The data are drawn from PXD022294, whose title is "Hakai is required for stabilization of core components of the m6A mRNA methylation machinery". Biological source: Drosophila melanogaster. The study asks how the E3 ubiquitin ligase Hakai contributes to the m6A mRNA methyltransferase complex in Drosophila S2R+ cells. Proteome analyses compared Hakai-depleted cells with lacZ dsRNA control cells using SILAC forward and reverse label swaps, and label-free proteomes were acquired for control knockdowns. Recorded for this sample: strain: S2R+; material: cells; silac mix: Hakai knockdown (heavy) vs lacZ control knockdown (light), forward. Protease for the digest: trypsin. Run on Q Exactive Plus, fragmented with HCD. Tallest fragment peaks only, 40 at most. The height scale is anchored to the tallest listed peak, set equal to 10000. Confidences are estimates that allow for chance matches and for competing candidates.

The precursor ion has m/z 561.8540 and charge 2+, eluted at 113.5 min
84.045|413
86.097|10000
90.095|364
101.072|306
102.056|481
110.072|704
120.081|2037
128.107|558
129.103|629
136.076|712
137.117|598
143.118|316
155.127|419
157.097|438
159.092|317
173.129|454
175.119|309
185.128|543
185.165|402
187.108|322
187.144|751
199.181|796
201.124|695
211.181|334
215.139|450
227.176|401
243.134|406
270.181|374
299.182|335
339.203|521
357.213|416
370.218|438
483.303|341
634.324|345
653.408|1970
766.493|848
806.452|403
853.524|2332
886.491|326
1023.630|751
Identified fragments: 155.127 (y1) | 299.182 (y3) | 370.218 (y4) | 483.303 (y5) | 653.408 (y7) | 766.493 (y8) | 853.524 (y9) | 1023.630 (y11) | 157.097 (b2) | 270.181 (b3) | 357.213 (b4) | 137.117 (y1-18) | 339.203 (b4-18) | 129.103 (a2) | 173.129 (internal-IS-28) | 185.128 (internal-LA) | 199.181 (internal-LL-28) | 201.124 (internal-IS) | 227.176 (internal-LL) | 86.097 (imm L/I)
Assignment: VGISLGLLAGSK(+8.01) [99%]
Elemental formula: C44[13C]6H91N11[15N]2O15; Calculated mass: 1121.6900 Da; Precursor error: +3.1 ppm; Backbone bonds with an ion: 9 of 11; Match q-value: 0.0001; Order taken from the database: G6-L7, G10-S11